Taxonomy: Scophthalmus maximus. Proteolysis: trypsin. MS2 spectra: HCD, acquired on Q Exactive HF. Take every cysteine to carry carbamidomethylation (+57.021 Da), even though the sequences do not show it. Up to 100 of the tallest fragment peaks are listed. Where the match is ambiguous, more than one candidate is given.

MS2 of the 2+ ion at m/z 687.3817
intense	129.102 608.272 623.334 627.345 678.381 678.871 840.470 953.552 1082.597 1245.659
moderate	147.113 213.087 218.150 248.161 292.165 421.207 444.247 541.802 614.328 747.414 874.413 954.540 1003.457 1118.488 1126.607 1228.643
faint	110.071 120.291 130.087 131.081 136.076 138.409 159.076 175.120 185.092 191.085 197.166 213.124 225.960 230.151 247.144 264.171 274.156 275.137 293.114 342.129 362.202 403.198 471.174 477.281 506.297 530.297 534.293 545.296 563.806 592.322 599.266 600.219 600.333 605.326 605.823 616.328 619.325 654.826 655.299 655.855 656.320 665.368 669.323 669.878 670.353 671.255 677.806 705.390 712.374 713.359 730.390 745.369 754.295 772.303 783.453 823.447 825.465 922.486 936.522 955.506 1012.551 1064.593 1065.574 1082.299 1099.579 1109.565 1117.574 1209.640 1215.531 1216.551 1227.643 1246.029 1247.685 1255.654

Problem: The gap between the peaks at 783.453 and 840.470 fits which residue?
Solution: The gap amounts to 57.017; the matching residue is glycine (G) at residue mass 57.021.

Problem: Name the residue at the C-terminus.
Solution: The residue is lysine (K).

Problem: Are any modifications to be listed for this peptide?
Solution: No, there is none to report.

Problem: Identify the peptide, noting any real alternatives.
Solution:
* KYELGRPPANTK (prob. 99%)

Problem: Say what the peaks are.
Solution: y1-H2O = 129.102, y10 = 1082.597, prec-NH3²⁺ = 678.871, y11 = 1245.659, y11²⁺ = 623.334, y8 = 840.470, y9 = 953.552, prec-H2O²⁺ = 678.381, y6 = 627.345, b6 = 747.414, y1 = 147.113, b11²⁺ = 614.328, b3 = 421.207, b2 = 292.165, y2 = 248.161, y10²⁺ = 541.802, y11-NH3 = 1228.643, b10 = 1126.607, y10-H2O = 1064.593, b4 = 534.293, b11 = 1227.643, y10-NH3 = 1065.574, b3-H2O = 403.198, b10²⁺ = 563.806, y1-NH3 = 130.087, a4 = 506.297, imm Y = 136.076, b9 = 1012.551, b2-NH3 = 275.137, y3 = 362.202, y7 = 783.453, y9-NH3 = 936.522, internal-YE = 293.114, b2-H2O = 274.156, y8-NH3 = 823.447, b6-NH3 = 730.390, y9²⁺ = 477.281, a2 = 264.171, y2-H2O = 230.151, y5 = 530.297, b11-H2O²⁺ = 605.326, b10-NH3 = 1109.565, b11-H2O = 1209.640

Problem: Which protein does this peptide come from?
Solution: 40S ribosomal protein S8 (F2P81_000277, A0A6A4TTW3), residues 26 to 37 (not unique: other genes encoding it, 3).

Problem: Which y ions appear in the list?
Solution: y1, y2, y3, y5, y6, y7, y8, y9, y10 and y11.